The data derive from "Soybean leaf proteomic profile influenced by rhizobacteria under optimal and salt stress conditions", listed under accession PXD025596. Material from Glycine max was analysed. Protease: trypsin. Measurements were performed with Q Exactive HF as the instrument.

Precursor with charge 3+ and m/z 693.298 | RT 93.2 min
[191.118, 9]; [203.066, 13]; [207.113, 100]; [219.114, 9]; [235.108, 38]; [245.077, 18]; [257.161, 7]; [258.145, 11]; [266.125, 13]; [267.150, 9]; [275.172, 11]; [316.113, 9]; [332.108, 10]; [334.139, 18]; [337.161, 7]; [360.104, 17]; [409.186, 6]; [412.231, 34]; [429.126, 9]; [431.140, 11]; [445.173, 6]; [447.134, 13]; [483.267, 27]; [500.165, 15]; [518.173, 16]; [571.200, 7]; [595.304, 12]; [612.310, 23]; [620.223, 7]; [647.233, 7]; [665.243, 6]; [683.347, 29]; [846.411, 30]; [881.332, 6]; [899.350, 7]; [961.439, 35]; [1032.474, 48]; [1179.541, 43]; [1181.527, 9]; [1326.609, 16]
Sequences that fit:
#1 YASDEDAFFADYAEAHQK	99%
Modified residues: none; Bond coverage: 11 of 17; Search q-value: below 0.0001; Observed mass: 2076.872 Da; Stretches of unproven order: Y1-A2, S3-A7, Q17-K18
Fragment assignments:
207.113	a2
1032.474	y9
1179.541	y10
235.108	b2
961.439	y8
412.231	y3
846.411	y7
683.347	y6
483.267	y4
612.310	y5
245.077	int. DE
334.139	int. DAF
360.104	int. DED
1326.609	y11
447.134	int. SDED
266.125	int. HQ
203.066	int. SD
275.172	y2
258.145	y2-NH3
431.140	int. DEDA
332.108	int. SDE
191.118	int. AF-CO
316.113	int. EDA
219.114	int. AF
257.161	y2-H2O
337.161	int. AHQ
899.350	b8
881.332	b8-H2O
409.186	int. AEAH